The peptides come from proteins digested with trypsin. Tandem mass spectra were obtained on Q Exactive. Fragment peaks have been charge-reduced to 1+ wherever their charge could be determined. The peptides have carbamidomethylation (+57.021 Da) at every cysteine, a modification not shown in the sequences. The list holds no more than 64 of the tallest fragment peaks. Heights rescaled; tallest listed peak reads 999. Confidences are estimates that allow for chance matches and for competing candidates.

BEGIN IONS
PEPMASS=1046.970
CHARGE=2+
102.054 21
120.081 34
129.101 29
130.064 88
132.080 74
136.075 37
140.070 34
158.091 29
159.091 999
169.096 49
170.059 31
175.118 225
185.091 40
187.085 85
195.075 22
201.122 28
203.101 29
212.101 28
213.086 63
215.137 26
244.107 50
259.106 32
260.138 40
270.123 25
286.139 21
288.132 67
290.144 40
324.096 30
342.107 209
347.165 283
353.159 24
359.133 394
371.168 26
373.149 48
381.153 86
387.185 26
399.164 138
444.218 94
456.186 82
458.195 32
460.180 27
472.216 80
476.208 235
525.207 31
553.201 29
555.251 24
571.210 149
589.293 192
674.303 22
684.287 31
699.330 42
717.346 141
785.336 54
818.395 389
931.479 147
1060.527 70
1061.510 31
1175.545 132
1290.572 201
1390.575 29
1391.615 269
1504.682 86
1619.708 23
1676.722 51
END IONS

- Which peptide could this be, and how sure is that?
  ETWGDLTDDEITQLEGN[+0.9840]R (confidence 99%)

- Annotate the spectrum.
  a1 at 102.05 | y1-17 at 158.09 | W immonium at 159.09 | y1 at 175.12 | a2 at 203.10 | b2-18 at 213.09 | LT internal at 215.14 | WG internal at 244.11 | TW-28 internal at 260.14 | TW-18 internal at 270.12 | GDL internal at 286.14 | TW internal at 288.13 | y2 at 290.14 | y3 at 347.17 | WGD internal at 359.13 | GDLT internal at 387.19 | b3-18 at 399.16 | b4-18 at 456.19 | y4-18 at 458.20 | TWGD internal at 460.18 | WGDL internal at 472.22 | y4 at 476.21 | b5-18 at 571.21 | y5 at 589.29 | y6-18 at 699.33 | y6 at 717.35 | b7-18 at 785.34 | y7 at 818.40 | y8 at 931.48 | y9 at 1060.53 | y10 at 1175.55 | y11 at 1290.57 | y12 at 1391.62

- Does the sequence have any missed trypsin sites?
  None present.